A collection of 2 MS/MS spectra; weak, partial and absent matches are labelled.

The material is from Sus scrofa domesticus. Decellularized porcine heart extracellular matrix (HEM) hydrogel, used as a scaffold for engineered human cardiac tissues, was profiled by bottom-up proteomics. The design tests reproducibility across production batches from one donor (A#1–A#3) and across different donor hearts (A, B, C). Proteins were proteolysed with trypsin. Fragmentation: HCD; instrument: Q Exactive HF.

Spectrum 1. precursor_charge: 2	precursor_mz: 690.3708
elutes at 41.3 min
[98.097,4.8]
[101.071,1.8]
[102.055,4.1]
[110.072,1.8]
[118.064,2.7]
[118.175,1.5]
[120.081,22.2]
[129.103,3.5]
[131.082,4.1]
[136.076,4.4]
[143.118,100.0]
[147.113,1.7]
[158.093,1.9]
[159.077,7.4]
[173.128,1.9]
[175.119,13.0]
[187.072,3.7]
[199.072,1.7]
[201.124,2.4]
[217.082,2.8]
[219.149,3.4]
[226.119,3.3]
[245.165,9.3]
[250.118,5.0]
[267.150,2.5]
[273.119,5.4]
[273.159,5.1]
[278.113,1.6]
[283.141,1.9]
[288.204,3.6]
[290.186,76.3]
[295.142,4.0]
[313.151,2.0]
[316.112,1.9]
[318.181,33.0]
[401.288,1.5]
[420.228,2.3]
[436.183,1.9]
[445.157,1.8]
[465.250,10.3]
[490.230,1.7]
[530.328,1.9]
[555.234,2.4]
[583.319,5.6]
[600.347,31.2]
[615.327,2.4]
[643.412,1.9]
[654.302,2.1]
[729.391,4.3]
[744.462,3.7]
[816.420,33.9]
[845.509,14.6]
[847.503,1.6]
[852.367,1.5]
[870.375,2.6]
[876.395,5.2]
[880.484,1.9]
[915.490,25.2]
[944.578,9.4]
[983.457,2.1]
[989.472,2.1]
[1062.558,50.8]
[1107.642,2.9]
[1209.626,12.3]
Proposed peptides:
#1 [+57.0215]-LFFVSEPQSIR (fair)
Marked peaks: 101.07: imm. Q; 102.06: imm. E; 120.08: imm. F; 143.12: a1; 158.09: y1-NH3; 173.13: int SI-CO; 175.12: y1; 199.07: int SE-H2O; 201.12: int SI; 217.08: int SE; 226.12: int PQ; 267.15: int FF-CO; 288.20: y2; 290.19: a2; 295.14: int FF; 313.15: int PQS; 318.18: b2; 465.25: b3; 583.32: y5-NH3; 600.35: y5; 729.39: y6; 816.42: y7; 915.49: y8; 1062.56: y9; 1209.63: y10

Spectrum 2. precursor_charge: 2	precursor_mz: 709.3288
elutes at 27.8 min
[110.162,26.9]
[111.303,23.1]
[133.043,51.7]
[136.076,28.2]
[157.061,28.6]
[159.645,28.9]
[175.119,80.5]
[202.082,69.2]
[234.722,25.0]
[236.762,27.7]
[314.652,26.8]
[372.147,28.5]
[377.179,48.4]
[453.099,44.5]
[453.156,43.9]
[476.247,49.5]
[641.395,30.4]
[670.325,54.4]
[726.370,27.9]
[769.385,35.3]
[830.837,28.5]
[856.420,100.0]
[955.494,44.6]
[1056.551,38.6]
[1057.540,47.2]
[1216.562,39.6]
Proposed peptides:
#1 SNC[+57.0215]TVSVH[+57.0215]VSDR (good)
Mods: carbamidomethylation on C3 and carbamidomethylation on H8
Monoisotopic mass: 1416.6416 Da
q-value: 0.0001
Order taken from the database: S1-N2, S10-D11
Marked peaks: 133.04: imm. C(cam); 175.12: y1; 202.08: b2; 377.18: y3; 476.25: y4; 670.33: y5; 769.39: y6; 856.42: y7; 955.49: y8; 1056.55: y9; 1216.56: y10